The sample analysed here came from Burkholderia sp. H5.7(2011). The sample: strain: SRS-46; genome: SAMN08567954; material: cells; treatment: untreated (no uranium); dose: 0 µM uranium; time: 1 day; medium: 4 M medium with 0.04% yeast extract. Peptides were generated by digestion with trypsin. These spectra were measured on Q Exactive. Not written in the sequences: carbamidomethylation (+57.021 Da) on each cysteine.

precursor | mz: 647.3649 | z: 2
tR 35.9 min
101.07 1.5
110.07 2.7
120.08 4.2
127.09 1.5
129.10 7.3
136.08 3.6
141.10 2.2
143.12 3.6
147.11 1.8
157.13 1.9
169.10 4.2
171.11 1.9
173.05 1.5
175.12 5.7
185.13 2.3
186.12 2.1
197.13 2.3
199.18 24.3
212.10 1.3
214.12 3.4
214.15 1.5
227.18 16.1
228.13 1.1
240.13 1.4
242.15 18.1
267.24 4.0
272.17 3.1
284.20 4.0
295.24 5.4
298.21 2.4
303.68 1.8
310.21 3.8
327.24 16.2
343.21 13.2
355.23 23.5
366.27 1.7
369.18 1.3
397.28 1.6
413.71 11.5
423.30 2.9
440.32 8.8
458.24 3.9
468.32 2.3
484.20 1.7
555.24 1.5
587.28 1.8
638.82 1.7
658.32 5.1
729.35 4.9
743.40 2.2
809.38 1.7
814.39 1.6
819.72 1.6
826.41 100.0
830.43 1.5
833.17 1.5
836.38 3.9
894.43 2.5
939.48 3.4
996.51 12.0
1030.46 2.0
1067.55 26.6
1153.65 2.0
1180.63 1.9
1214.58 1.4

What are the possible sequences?
ILAGLPAADAEPR (very strong)

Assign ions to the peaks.
175.12 = y1 +R, 272.17 = y2 +P, 587.28 = y5 +DAE, 658.32 = y6 +A, 729.35 = y7 +A, 826.41 = y8 +P, 413.71 = y8^2, 939.48 = y9 +L, 996.51 = y10 +G, 1067.55 = y11 +A, 1180.63 = y12 +L, 227.18 = b2 +IL, 298.21 = b3 +A, 355.23 = b4 +G, 468.32 = b5 +L, 809.38 = y8-17, 199.18 = a2, 327.24 = a4, 440.32 = a5, 141.10 = int PA-28, 143.12 = int GL-28, 157.13 = int LA-28, 169.10 = int PA, 171.11 = int GL, 185.13 = int LA, 240.13 = int PAA, 242.15 = int LAG, 555.24 = int PAADAE

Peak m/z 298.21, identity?
m/z 298.21 is due to b3, that is, the first 3 residues (ILA), charge 1+.

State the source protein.
Anti-sigma factor (WT26_13020, A0A1B4PSC9, Burkholderia cepacia), residues 66 to 78 (shared; other genes: 10).

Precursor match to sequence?
The deviation from the calculated m/z of 647.3617 is +4.9 ppm.